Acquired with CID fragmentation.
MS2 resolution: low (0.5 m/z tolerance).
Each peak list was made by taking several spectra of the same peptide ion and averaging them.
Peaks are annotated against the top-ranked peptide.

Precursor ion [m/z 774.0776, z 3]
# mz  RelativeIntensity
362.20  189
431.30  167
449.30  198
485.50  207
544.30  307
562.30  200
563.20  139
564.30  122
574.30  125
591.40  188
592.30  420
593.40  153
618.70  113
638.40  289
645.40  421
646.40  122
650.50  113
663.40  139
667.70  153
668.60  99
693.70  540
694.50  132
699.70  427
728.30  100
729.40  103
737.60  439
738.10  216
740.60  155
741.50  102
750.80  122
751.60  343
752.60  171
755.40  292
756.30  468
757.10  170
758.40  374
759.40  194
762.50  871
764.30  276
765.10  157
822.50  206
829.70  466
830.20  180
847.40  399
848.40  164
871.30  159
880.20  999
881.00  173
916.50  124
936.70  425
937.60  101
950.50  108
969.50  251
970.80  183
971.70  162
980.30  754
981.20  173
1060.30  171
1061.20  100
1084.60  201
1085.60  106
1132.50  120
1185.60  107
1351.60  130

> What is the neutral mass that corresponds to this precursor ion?
A neutral mass of 2319.211 Da follows from (m/z − 1.00728) × 3.

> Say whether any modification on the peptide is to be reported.
Yes, the peptide has cyclisation to pyroglutamate on Q1.

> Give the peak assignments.
y16++ = 880.20, y18++ = 980.30, y15++ = 829.70, y13++ = 737.60, y19+++ = 699.70, y17++ = 936.70, b6-H2O+ = 645.40, b8+ = 847.40, b7-H2O+ = 758.40, y6+ = 751.60, b5-H2O+ = 544.30, y5+ = 638.40, y8+ = 969.50, y8++ = 485.50, y7+ = 822.50, y9+ = 1084.60, b5+ = 562.30, b4+ = 449.30, b3+ = 362.20, y6+ isotope = 752.60, b4-H2O+ = 431.30, b8+ isotope = 848.40, b6+ = 663.40, b13+ = 1351.60, b9-H2O+ = 916.50, b6-H2O+ isotope = 646.40, y11++ = 650.50, y10+ = 1185.60, y9+ isotope = 1085.60

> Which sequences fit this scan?
* Q[-17.0265]LHSLTLASSNTDFALSLYKK (0.99)